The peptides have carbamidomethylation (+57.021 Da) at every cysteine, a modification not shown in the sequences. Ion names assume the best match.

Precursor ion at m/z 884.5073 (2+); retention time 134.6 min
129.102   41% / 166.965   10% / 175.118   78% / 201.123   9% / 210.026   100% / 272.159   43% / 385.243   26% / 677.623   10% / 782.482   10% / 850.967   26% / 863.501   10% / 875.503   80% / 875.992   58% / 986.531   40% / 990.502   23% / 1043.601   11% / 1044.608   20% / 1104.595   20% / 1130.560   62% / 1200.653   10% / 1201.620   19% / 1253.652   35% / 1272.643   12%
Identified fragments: 175.118 [y1], 201.123 [b2], 272.159 [b3], 385.243 [b4], 782.482 [b8], 875.503 [p-H2O++], 875.992 [p-NH3++], 986.531 [y9], 1253.652 [y12-NH3]
Peptide candidates:
- SIALIGARPELSVSQAR (90%)
Modifications: none; Theoretical neutral mass: 1767.0003 Da; Intensity explained: 50%; Stretches of unproven order: S1-I2, I5-R8, P9-A16

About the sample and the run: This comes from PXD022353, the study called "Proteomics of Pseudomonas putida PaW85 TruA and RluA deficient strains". Taxonomy: Pseudomonas putida KT2440. Sample conditions: strain: PaW85 (KT2440 isogenic); material: whole cells; genotype: rluA deletion; medium: M9 glucose + casamino acids; time: mid-log phase. Peptides were generated by digestion with trypsin. MS instrument: LTQ Orbitrap XL.